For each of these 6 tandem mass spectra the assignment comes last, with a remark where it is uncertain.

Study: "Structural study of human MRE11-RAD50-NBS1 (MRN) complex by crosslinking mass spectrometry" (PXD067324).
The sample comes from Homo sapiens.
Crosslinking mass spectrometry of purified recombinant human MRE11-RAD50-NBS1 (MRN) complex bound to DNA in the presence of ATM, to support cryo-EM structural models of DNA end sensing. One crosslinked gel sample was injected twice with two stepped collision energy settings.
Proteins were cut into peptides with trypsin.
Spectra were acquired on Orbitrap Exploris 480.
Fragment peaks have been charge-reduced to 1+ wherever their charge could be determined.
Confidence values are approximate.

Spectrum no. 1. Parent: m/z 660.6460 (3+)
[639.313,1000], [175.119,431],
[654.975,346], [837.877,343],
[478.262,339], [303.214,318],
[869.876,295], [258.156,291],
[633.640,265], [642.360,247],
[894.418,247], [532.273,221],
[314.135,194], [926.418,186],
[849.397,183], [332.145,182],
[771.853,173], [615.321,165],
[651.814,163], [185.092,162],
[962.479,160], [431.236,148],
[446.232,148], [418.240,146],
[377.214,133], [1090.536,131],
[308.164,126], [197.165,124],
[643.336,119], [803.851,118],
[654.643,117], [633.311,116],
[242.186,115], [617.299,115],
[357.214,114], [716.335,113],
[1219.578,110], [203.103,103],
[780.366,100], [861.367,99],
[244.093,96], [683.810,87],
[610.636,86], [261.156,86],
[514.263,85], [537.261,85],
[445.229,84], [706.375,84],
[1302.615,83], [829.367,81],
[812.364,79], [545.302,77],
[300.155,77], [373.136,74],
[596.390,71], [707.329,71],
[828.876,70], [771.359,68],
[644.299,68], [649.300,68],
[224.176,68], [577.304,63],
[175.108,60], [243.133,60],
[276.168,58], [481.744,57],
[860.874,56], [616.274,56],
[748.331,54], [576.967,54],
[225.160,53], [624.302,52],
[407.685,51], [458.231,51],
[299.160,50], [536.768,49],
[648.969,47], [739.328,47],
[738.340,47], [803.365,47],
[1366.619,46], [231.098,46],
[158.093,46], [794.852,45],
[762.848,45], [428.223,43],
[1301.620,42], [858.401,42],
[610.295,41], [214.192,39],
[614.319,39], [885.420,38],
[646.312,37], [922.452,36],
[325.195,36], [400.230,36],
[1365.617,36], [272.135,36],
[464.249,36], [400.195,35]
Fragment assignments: 175.12 y1 | 276.17 y2 | 377.21 y3 | 478.26 y4 | 615.32 y5 | 308.16 y5²⁺ | 849.40 y7 | 962.48 y8 | 481.74 y8²⁺ | 1090.54 y9 | 1219.58 y10 | 610.30 y10²⁺ | 1366.62 y11 | 683.81 y11²⁺ | 748.33 y12²⁺ | 812.36 y13²⁺ | 869.88 y14²⁺ | 926.42 y15²⁺ | 242.19 b2 | 357.21 b3 | 614.32 b5 | 1365.62 b11 | 158.09 y1-NH3 | 258.16 y2-H2O | 299.16 y5-H2O²⁺ | 536.77 y9-H2O²⁺ | 537.26 y9-NH3²⁺ | 1302.62 y11-CH4SO | 651.81 y11-CH4SO²⁺ | 716.34 y12-CH4SO²⁺ | 739.33 y12-H2O²⁺ | 780.37 y13-CH4SO²⁺ | 803.37 y13-H2O²⁺ | 803.85 y13-NH3²⁺ | 837.88 y14-CH4SO²⁺ | 860.87 y14-H2O²⁺ | 861.37 y14-NH3²⁺ | 894.42 y15-CH4SO²⁺ | 224.18 b2-H2O | 225.16 b2-NH3 | 1301.62 b11-CH4SO | 214.19 a2 | 639.31 parent-CH4SO³⁺ | 654.64 parent-H2O³⁺ | 654.98 parent-NH3³⁺ | 175.11 int TT-CO | 185.09 int TT-H2O | 203.10 int TT | 244.09 int DQ | 373.14 int DQE
Sequence: KLDQEM(+15.99)EQLN(-17.03)HHTTTR
Estimated probability: 0.75

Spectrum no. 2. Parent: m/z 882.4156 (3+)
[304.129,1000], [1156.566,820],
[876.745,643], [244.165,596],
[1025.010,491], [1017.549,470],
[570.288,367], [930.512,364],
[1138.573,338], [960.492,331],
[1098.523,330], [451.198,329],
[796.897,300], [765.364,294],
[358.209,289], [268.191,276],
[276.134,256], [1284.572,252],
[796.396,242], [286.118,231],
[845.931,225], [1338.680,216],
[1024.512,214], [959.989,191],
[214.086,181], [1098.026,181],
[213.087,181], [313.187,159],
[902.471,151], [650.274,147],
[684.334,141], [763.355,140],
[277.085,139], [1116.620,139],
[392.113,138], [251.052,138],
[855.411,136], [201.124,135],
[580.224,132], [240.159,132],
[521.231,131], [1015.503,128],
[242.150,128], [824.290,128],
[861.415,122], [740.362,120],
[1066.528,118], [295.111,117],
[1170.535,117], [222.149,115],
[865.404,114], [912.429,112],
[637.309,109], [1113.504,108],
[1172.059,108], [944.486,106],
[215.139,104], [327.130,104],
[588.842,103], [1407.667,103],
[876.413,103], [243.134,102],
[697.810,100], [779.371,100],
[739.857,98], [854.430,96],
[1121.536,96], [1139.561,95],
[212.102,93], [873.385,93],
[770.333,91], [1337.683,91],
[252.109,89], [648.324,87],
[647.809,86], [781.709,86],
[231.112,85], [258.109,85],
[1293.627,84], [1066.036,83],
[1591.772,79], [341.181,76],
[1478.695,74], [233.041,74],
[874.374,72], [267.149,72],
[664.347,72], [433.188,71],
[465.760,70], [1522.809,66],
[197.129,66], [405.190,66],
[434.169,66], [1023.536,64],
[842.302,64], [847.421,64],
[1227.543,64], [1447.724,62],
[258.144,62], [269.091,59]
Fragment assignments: 244.17 y2 | 358.21 y3 | 570.29 y5 | 684.33 y6 | 944.49 y8 | 1156.57 y10 | 1293.63 y11 | 1407.67 y12 | 1478.70 y13 | 739.86 y13²⁺ | 1591.77 y14 | 796.40 y14²⁺ | 845.93 y15²⁺ | 902.47 y16²⁺ | 959.99 y17²⁺ | 1024.51 y18²⁺ | 1098.03 y19²⁺ | 304.13 b2 | 451.20 b3 | 842.30 b6 | 341.18 y3-NH3 | 1015.50 y18-H2O²⁺ | 286.12 b2-H2O | 433.19 b3-H2O | 434.17 b3-NH3 | 580.22 b4-H2O | 824.29 b6-H2O | 276.13 a2 | 876.41 parent-H2O³⁺ | 876.75 parent-NH3³⁺ | 212.10 int NP | 213.09 int PD | 252.11 int NH | 277.09 int M(+15.99)E | 295.11 int FM(+15.99) | 327.13 int NPD | 392.11 int M(+15.99)ED | 740.36 y13²⁺ 13C | 796.90 y14²⁺ 13C | 960.49 y17²⁺ 13C | 1025.01 y18²⁺ 13C | 1098.52 y19²⁺ 13C
Sequence: (+27.99)-QFFM(+15.99)EDIVLANHPDIFNPDNPK
Estimated probability: 0.85

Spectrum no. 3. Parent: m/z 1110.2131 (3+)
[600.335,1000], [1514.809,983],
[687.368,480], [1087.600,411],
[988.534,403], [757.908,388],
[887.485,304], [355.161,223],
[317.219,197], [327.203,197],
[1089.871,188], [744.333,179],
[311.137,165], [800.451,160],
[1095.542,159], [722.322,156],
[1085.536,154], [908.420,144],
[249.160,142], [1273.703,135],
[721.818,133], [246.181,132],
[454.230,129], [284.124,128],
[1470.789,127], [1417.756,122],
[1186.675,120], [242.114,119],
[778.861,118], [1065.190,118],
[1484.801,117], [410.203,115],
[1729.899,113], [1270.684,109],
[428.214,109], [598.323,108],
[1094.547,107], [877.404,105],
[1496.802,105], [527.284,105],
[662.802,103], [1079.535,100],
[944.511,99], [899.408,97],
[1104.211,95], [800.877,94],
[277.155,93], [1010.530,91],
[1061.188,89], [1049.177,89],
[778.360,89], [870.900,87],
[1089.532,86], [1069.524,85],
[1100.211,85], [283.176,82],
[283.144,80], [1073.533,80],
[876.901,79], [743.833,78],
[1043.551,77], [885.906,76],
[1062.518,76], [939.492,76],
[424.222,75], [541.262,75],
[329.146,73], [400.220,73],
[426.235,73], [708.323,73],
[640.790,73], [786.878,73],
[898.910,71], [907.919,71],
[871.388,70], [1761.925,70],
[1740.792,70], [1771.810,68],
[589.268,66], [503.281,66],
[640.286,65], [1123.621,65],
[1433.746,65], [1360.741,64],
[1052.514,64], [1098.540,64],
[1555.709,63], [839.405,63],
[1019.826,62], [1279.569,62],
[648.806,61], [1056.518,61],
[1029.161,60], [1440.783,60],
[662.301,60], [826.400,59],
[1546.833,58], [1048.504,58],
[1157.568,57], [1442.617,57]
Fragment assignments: no assignments
Sequence: no confident match

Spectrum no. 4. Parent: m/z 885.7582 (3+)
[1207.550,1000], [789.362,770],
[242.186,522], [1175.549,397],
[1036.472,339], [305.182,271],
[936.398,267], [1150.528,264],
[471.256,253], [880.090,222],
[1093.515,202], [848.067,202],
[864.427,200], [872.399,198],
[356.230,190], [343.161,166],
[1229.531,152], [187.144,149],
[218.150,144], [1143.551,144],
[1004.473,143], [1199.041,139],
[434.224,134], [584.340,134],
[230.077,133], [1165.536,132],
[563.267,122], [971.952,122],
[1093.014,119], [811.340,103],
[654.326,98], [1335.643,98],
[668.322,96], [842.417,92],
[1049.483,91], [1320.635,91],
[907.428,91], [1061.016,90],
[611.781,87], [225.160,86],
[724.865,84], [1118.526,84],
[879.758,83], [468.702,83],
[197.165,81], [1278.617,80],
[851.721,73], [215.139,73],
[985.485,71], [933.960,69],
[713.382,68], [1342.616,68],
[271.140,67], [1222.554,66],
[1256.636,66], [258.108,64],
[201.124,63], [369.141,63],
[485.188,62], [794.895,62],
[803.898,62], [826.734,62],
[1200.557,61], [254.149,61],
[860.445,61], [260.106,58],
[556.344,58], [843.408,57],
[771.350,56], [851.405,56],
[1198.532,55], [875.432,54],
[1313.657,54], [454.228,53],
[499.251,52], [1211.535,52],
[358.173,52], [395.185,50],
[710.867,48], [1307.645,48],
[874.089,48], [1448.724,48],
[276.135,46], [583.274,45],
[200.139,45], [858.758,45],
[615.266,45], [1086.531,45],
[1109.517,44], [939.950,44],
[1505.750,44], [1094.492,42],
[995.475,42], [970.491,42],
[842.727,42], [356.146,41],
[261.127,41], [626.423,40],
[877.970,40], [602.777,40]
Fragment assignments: 218.15 y2 | 305.18 y3 | 434.22 y4 | 563.27 y5 | 789.36 y7 | 395.19 y7²⁺ | 936.40 y8 | 468.70 y8²⁺ | 1049.48 y9 | 1150.53 y10 | 1207.55 y11 | 1320.64 y12 | 907.43 y16²⁺ | 971.95 y17²⁺ | 1036.47 y18²⁺ | 1093.01 y19²⁺ | 848.07 y22³⁺ | 242.19 b2 | 356.23 b3 | 471.26 b4 | 584.34 b5 | 713.38 b6 | 970.49 b8 | 1222.55 b10 | 611.78 b10²⁺ | 1335.64 b11 | 668.32 b11²⁺ | 1448.72 b12 | 724.87 b12²⁺ | 1505.75 b13 | 803.90 b14²⁺ | 860.45 b15²⁺ | 933.96 b16²⁺ | 200.14 y2-H2O | 201.12 y2-NH3 | 771.35 y7-H2O | 872.40 y8-CH4SO | 985.49 y9-CH4SO | 1086.53 y10-CH4SO | 1143.55 y11-CH4SO | 1256.64 y12-CH4SO | 875.43 y16-CH4SO²⁺ | 939.95 y17-CH4SO²⁺ | 1004.47 y18-CH4SO²⁺ | 1061.02 y19-CH4SO²⁺ | 1198.53 y21-H2O²⁺ | 1199.04 y21-NH3²⁺ | 225.16 b2-NH3 | 454.23 b4-NH3 | 602.78 b10-H2O²⁺ | 794.90 b14-H2O²⁺ | 556.34 a5 | 1307.65 a11 | 864.43 parent-CH4SO³⁺ | 879.76 parent-H2O³⁺ | 880.09 parent-NH3³⁺ | 187.14 int TL-CO | 215.14 int TL | 230.08 int ND | 258.11 int EQ | 261.13 int IM(+15.99) | 343.16 int NDI | 356.15 int PEE | 358.17 int KND | 485.19 int PEEE | 1093.52 y19²⁺ 13C
Sequence: LKNDIEEQETLLGTIM(+15.99)PEEESAK with a sodium ion in place of a proton (+21.982 Da); the site is not settled
Estimated probability: 0.90

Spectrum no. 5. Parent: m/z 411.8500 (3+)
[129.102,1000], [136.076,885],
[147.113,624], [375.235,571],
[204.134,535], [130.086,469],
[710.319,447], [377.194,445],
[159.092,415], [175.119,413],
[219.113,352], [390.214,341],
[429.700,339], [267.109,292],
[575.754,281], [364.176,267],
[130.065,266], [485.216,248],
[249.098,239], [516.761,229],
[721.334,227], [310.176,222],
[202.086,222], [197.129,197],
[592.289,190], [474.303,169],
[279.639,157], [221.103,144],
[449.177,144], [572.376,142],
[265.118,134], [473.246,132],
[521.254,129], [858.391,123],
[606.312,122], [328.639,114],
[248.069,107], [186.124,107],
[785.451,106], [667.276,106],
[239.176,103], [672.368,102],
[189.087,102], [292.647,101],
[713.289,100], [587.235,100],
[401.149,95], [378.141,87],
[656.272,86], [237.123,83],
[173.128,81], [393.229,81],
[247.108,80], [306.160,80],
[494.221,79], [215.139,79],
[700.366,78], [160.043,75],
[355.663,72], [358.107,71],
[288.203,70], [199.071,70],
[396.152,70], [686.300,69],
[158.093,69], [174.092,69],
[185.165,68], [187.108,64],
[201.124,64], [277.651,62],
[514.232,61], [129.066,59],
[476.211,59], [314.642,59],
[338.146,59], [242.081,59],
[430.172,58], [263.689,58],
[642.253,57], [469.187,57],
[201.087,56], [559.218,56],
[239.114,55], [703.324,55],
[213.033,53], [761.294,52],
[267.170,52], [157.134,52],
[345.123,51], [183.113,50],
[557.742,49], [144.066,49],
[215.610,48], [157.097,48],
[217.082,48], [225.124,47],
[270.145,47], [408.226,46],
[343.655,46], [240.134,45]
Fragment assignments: 147.11 y1 | 204.13 y2 | 390.21 y3 | 521.25 y4 | 592.29 y5 | 721.33 y6 | 858.39 y7 | 429.70 y7²⁺ | 485.22 y8²⁺ | 265.12 b2 | 642.25 b5 | 713.29 b6 | 129.10 y1-H2O | 130.09 y1-NH3 | 186.12 y2-H2O | 187.11 y2-NH3 | 703.32 y6-H2O | 476.21 y8-H2O²⁺ | 557.74 y9-H2O²⁺ | 247.11 b2-H2O | 237.12 a2 | 338.15 int HEA | 378.14 int E(-18.01)HE | 449.18 int E(-18.01)HEA | 469.19 int HEAM | 136.08 imm(Y) | 159.09 imm(W)
Sequence: TYE(-18.01)HEAMWGK
Estimated probability: 0.45
Not ruled out: T(-18.01)YEHEAMWGK (0.45)
The site of the modification is ambiguous.

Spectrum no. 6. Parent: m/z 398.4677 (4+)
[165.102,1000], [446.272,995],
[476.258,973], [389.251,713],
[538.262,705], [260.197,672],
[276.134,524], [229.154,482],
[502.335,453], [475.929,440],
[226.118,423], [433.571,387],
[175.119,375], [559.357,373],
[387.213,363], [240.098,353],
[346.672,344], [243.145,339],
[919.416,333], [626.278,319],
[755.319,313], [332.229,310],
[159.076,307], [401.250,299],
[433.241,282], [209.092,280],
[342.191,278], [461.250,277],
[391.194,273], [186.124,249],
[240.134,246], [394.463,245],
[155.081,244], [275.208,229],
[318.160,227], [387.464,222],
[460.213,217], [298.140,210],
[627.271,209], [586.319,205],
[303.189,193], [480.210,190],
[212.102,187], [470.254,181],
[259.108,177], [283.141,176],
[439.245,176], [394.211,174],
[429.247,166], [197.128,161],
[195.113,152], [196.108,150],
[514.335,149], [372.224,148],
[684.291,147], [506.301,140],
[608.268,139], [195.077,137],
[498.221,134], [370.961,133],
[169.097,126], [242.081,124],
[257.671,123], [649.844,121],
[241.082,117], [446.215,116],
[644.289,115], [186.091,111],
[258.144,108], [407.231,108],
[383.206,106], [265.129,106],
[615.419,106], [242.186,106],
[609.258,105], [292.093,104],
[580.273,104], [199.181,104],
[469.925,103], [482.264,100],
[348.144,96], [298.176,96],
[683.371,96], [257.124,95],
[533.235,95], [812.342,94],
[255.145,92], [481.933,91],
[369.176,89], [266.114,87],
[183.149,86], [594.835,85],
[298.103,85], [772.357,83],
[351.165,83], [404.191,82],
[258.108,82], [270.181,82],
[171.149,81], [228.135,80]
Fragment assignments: 332.23 y2 | 446.27 y3 | 559.36 y4 | 401.25 y6²⁺ | 439.25 y10³⁺ | 481.93 y11³⁺ | 276.13 b2 | 404.19 b3 | 533.24 b4 | 919.42 b7 | 460.21 b7²⁺ | 429.25 y3-NH3 | 259.11 b2-NH3 | 772.36 b6-H2O | 394.21 parent-NH3⁴⁺ | 394.46 parent-NH3⁴⁺ 13C | 482.26 y11³⁺ 13C
Sequence: FQQEKEELINK(+57.02)K
Estimated probability: 0.40
Not ruled out: FQQEKEELINKK(+57.02) (0.20)
The site of the modification is ambiguous.